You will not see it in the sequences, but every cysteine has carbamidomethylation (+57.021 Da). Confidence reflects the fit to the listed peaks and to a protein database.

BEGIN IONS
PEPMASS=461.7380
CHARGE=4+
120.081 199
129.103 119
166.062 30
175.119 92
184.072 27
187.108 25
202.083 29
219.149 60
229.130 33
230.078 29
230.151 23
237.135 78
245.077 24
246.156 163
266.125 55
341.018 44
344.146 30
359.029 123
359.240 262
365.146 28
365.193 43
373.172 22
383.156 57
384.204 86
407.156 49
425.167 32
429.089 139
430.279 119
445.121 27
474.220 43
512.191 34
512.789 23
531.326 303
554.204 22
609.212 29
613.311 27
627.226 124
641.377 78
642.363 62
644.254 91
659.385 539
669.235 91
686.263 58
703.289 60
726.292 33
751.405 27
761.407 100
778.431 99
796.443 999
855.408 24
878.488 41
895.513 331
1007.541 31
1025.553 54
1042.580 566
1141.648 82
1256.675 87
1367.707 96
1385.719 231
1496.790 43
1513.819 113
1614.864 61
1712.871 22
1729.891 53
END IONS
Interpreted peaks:
m/z 175.119: y1
m/z 246.156: y2
m/z 359.240: y3
m/z 430.279: y4
m/z 531.326: y5
m/z 659.385: y6
m/z 796.443: y7
m/z 895.513: y8
m/z 1042.580: y9
m/z 1141.648: y10
m/z 1256.675: y11
m/z 1385.719: y12
m/z 1513.819: y13
m/z 1614.864: y14
m/z 1729.891: y15
m/z 230.078: b2
m/z 703.289: b6
m/z 229.130: y2-NH3
m/z 641.377: y6-H2O
m/z 642.363: y6-NH3
m/z 778.431: y7-H2O
m/z 878.488: y8-NH3
m/z 1025.553: y9-NH3
m/z 512.789: y9-H2O^2
m/z 1367.707: y12-H2O
m/z 1496.790: y13-NH3
m/z 1712.871: y15-NH3
m/z 686.263: b6-NH3
m/z 202.083: a2
m/z 230.151: int(TK)
m/z 237.135: int(VH)
m/z 245.077: int(ED)
m/z 266.125: int(HQ)
m/z 344.146: int(EDV)
m/z 365.193: int(VHQ)
m/z 373.172: int(KED)
m/z 384.204: int(FVH)
m/z 474.220: int(DTKE)
m/z 120.081: imm. F
Assignment: NDTKEDVFVHQTAIAR
Chance of being right: 0.99
Lower-ranked matches: none in contention
Theoretical neutral mass: 1842.9224 Da
Precursor mass error: +0.3 ppm
Explained intensity: 79%
Precursor neutral mass: 1842.923 Da

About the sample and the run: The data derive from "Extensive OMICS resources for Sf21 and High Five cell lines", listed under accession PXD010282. Species listed for the study: Spodoptera frugiperda and Trichoplusia ni. Recorded for this sample: strain: High Five; material: cells; extract: tryptic peptides, high pH reversed-phase prefractionated; method: MaxQuant Andromeda peak list, HCD FTMS. The protease here was trypsin. Where isotope peaks gave a fragment's charge, it was converted to its singly charged m/z.